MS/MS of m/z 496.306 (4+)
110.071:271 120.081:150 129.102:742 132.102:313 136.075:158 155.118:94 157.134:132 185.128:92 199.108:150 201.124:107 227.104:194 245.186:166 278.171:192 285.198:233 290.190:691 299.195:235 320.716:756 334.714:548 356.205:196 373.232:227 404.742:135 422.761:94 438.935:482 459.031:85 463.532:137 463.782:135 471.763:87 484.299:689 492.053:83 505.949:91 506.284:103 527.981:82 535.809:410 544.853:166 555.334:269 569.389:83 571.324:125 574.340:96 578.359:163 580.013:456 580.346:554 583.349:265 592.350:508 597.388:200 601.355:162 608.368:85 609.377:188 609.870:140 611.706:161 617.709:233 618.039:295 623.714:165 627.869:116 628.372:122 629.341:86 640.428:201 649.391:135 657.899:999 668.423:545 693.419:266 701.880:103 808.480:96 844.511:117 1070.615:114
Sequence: GRAAKLAPEFAKRNVKLI
Confidence: 0.90
Theoretical neutral mass: 1981.1949 Da; Share of listed intensity explained: 55%; Bonds covered: 8 of 17; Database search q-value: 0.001; Source protein: Peroxiredoxin-6 (PRDX6, P30041); Taxon: Homo sapiens; Measured neutral mass: 1981.195 Da; Order not fixed by the main ion series: G1-A4, F10-K16
Annotation: imm F 120.081; y1 132.102; internal LA-CO 157.134; internal LA 185.128; internal PE-CO 199.108; internal PE 227.104; y2 245.186; b6-H2O 2+ 290.190; b6 2+ 299.195; b7 2+ 334.714; b4 356.205; y11 3+ 438.935; b5 484.299; p-NH3 4+ 492.053; y9 2+ 544.853; a6 569.389; b16 3+ 580.013; b16 3+ iso1 580.346; b6 597.388; y10 2+ 609.377; b17 3+ 617.709; b17 3+ iso1 618.039; a7 640.428; y11-NH3 2+ 649.391; y11 2+ 657.899; b7 668.423; y12 2+ 693.419

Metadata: Species listed for the study: Escherichia coli and Homo sapiens. Sample conditions: strain: A549; material: cells. Enzyme: none (no digestion step). These are HCD spectra acquired on Orbitrap Exploris 480.